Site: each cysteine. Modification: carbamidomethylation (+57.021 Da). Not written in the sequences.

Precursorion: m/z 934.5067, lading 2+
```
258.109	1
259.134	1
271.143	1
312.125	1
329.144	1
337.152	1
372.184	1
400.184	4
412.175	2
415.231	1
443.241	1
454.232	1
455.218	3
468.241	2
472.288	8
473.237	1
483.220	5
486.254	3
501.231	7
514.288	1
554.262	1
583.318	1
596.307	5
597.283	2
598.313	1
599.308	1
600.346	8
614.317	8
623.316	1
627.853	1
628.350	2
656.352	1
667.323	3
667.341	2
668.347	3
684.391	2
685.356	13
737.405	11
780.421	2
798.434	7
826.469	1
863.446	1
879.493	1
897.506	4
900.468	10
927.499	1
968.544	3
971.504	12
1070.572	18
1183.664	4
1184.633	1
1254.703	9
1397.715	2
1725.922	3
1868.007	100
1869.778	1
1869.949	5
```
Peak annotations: 258.109 is internal QE, 271.143 is b3, 329.144 is internal AQE, 400.184 is b4, 472.288 is y4, 473.237 is a5, 483.220 is b5-H2O, 486.254 is y8++, 501.231 is b5, 583.318 is y5-NH3, 596.307 is b6-H2O, 597.283 is b6-NH3, 600.346 is y5, 614.317 is b6, 627.853 is y11++, 628.350 is y11++ iso1, 667.341 is b7-H2O, 684.391 is y12++, 685.356 is b7, 737.405 is y6, 780.421 is b8-H2O, 798.434 is b8, 879.493 is b9-H2O, 897.506 is b9, 900.468 is y7, 968.544 is b10, 971.504 is y8, 1070.572 is y9, 1183.664 is y10, 1254.703 is y11, 1725.922 is y15, 1868.007 is precursor
First choice: AAQETLAIVAYHQPVTR - 99%
Modifications: none
Formula: C83H134N24O25
Matched intensity: 86%
Bonds covered: 12 of 16
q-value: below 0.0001
Organism: Caulobacter vibrioides
Precursor neutral mass: 1866.999 Da
Residues whose order the peaks leave open: P14-R17

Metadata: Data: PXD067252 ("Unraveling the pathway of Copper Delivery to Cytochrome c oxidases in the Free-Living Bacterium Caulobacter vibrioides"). In terms of species, the sample is from Caulobacter vibrioides NA1000. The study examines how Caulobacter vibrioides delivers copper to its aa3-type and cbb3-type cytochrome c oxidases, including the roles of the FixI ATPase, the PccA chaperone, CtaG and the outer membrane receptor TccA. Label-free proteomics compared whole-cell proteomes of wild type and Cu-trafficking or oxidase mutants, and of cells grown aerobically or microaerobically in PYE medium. Experimental condition: strain: NA1000; material: whole cells. The peptides result from digestion with trypsin. The measurements were made on timsTOF Pro.